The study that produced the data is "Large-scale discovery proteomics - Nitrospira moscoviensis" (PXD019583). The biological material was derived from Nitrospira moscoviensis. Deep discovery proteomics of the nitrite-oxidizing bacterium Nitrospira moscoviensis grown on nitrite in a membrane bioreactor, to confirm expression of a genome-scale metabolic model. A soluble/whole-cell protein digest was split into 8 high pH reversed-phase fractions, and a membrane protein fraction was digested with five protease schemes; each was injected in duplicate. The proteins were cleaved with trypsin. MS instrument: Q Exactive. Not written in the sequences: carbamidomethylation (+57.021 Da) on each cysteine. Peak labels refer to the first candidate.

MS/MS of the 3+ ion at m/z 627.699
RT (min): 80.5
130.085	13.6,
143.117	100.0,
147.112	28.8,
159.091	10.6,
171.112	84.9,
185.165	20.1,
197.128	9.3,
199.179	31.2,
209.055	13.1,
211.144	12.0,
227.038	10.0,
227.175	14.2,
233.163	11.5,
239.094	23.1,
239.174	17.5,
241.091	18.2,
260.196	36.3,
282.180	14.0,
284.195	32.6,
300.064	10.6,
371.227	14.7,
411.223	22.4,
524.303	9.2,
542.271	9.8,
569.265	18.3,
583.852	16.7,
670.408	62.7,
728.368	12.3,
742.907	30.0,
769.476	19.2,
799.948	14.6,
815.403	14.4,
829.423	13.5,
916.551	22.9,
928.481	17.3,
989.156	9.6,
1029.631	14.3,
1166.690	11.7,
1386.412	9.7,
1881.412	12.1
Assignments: y1 at 147.112 | y2 at 260.196 | y6 at 670.408 | y7 at 769.476 | y8 at 916.551 | y9 at 1029.631 | y10 at 1166.690 | y10²⁺ at 583.852 | y14²⁺ at 742.907 | b2 at 171.112 | b3 at 284.195 | y1-NH3 at 130.085 | y3-H2O at 371.227 | a2 at 143.117 | internal VP at 197.128 | internal IL-CO at 199.179 | internal PL at 211.144 | internal IL at 227.175 | internal PLA at 282.180 | internal PLAE at 411.223 | internal PLAEL at 524.303
Proposed peptide: AVILSSGSHLFVPLAELK 0.99
Mods: none
Formula: C88H145N21O24
Calculated mass: 1880.0771 Da
Protein: Sigma-54 dependent transcriptional regulator (NITMOv2_0015, A0A0K2G6I8)
Position in protein: 636-653
Protein's organism: Nitrospira moscoviensis
Measured neutral mass: 1880.075 Da
Order not shown by the fragments: A1-V2, S5-S8, P13-E16